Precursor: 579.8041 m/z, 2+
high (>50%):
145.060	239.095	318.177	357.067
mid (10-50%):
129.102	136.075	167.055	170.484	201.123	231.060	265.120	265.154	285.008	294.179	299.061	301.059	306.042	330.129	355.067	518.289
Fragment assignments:
y(3): 318.177
y(5): 518.289
b(2): 231.060
b(3): 330.129
Peptide call: DDVTPITVKGN
Confidence: leaning
Could also be: none in contention
Neutral mass: 1157.594 Da

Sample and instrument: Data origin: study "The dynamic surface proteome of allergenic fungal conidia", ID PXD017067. Digestion of the proteins employed trypsin. The mass spectrometer was Q Exactive.